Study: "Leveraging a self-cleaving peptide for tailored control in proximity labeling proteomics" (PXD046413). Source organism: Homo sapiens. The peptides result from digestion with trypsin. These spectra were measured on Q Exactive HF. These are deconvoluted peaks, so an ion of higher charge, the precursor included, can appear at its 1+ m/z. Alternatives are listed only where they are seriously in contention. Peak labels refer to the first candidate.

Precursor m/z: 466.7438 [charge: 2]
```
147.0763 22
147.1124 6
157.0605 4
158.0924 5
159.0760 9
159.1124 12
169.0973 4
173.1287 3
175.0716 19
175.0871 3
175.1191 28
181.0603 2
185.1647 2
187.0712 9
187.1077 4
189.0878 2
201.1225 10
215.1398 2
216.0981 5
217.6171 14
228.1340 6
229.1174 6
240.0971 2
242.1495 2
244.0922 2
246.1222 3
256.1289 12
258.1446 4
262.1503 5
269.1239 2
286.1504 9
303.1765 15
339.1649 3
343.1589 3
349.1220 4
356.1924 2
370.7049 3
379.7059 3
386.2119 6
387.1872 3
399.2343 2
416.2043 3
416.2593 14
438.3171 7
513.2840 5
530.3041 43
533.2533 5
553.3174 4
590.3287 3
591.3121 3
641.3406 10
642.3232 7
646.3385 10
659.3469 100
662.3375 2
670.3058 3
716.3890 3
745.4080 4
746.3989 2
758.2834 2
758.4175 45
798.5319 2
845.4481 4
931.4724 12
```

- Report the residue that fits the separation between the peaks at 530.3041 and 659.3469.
  For a gap of 129.0428, the match is glutamate (E), with residue mass 129.0426.

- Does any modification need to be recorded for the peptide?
  No reportable modification.

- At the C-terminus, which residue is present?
  R (arginine).

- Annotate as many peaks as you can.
  y1 at 175.1191; y2 at 303.1765; y3 at 416.2593; y4 at 530.3041; y5 at 659.3469; y6 at 758.4175; y6++ at 379.7059; y7 at 845.4481; b2 at 175.0716; y1-NH3 at 158.0924; y2-NH3 at 286.1504; y3-NH3 at 399.2343; y4-NH3 at 513.2840; y5-H2O at 641.3406; y5-NH3 at 642.3232; y6-H2O++ at 370.7049; b2-H2O at 157.0605; b3-H2O at 256.1289; a2 at 147.0763; internal SV-CO at 159.1124; internal SV-H2O at 169.0973; internal SV at 187.1077; internal VE-CO at 201.1225; internal EN-CO at 216.0981; internal NI at 228.1340; internal VE at 229.1174; internal IQ at 242.1495; internal EN at 244.0922; internal VEN at 343.1589; internal NIQ at 356.1924

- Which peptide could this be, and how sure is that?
  SSVENIQR
Estimated confidence: 0.99

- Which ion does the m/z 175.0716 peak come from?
  The ion b2 gives the peak at m/z 175.0716; it corresponds to the first 2 residues (SS), charge 1+.

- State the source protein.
  Junction plakoglobin (JUP, P14923), residues 595 to 602.